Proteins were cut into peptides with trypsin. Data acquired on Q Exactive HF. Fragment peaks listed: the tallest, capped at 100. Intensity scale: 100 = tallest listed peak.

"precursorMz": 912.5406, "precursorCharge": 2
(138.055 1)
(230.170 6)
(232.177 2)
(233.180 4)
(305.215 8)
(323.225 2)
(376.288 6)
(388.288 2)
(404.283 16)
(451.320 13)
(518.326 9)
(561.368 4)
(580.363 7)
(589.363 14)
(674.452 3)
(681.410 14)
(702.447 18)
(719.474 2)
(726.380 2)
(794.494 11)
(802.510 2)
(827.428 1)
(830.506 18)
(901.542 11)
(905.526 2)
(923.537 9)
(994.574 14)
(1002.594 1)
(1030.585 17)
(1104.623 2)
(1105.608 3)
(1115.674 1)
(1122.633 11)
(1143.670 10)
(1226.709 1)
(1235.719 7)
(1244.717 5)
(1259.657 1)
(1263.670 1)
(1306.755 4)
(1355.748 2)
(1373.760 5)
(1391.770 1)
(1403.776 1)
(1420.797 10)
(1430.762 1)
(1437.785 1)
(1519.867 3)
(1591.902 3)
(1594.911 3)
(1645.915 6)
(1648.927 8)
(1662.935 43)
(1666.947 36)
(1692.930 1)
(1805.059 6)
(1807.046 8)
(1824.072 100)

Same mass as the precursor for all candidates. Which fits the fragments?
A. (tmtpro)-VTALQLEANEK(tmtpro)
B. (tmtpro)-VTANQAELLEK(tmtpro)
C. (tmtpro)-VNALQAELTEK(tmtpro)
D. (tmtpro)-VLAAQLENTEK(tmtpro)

C - (tmtpro)-VNALQAELTEK(tmtpro). The number of matched b and y ions is 6 for A, 6 for B, 20 for C and 8 for D.

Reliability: near certain, 99%
Matched peaks: y1 +K(tmtpro) (451.320) | y2 +E (580.363) | y3 +T (681.410) | y4 +L (794.494) | y5 +E (923.537) | y6 +A (994.574) | y7 +Q (1122.633) | y8 +L (1235.719) | y9 +A (1306.755) | y10 +N (1420.797) | b1 +(tmtpro)-V (404.283) | b2 +N (518.326) | b3 +A (589.363) | b4 +L (702.447) | b5 +Q (830.506) | b6 +A (901.542) | b7 +E (1030.585) | b8 +L (1143.670) | b9 +T (1244.717) | b10 +E (1373.760) | y5-H2O (905.526) | y7-H2O (1104.623) | y7-NH3 (1105.608) | y10-NH3 (1403.776) | b9-H2O (1226.709) | b10-H2O (1355.748) | a1 (376.288) | a3 (561.368) | a4 (674.452) | a5 (802.510) | a7 (1002.594) | a8 (1115.674) | prec (1824.072) | whole tag (305.215)